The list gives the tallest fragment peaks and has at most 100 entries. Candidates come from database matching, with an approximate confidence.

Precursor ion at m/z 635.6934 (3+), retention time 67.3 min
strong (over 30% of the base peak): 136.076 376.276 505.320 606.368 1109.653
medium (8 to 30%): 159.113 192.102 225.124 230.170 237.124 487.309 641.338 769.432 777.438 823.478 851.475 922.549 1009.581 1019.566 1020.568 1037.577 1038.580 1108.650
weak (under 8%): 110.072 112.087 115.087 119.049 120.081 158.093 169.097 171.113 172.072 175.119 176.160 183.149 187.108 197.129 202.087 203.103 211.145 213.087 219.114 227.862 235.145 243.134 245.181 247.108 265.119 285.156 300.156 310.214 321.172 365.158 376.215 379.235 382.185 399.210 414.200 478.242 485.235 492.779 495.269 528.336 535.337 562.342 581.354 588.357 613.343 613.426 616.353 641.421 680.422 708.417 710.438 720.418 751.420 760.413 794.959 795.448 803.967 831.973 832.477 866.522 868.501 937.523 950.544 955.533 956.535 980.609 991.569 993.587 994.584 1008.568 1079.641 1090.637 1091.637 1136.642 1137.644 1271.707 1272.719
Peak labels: y1 376.276, y2 505.320, y3 606.368, y4 769.432, y5 868.501, y6 955.533, y13(2+) 831.973, b2 243.134, b3 300.156, b4 414.200, b5 485.235, b6 641.338, b6(2+) 321.172, b8 851.475, b9 950.544, b10 1037.577, b11 1136.642, y2-H2O 487.309, y3-H2O 588.357, y4-H2O 751.420, y4-H2O(2+) 376.215, y6-H2O 937.523, b2-H2O 225.124, b10-H2O 1019.566, a6 613.343, a8 823.478, a9 922.549, a10 1009.581, a11 1108.650, VS-CO internal 159.113, VS-H2O internal 169.097, LG internal 171.113, GN internal 172.072, PL-CO internal 183.149, VS internal 187.108, PL internal 211.145, YT-CO internal 237.124, YT-H2O internal 247.108, YT internal 265.119, LGN internal 285.156, PLV internal 310.214, GNAR internal 399.210, imm. R-NH3 112.087, imm. Y 136.076, whole tag 230.170, y13(2+)+i 832.477, y6+i 956.535, b10-H2O+i 1020.568, b11+i 1137.644
Plausible peptides:
1. (+42.01)-SLGNARPLVSVYTEK(+229.16) (99%)
Modifications: acetylation on the N-terminus and a TMT 6/10/11-plex tag on K15
Molecular formula: C82[13C]4H142N21[15N]O26
Calculated monoisotopic mass: 1904.0570 Da
Mass error: +0.7 ppm
Explained intensity: 76%
Bonds covered: 12 of 14
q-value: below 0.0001
Stretches of unproven order: S1-L2, P7-L8

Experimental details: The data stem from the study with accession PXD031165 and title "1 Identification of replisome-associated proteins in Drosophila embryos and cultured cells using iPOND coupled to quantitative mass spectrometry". The origin of the sample is Drosophila melanogaster. Protease used: trypsin. Fragmentation was carried out by HCD.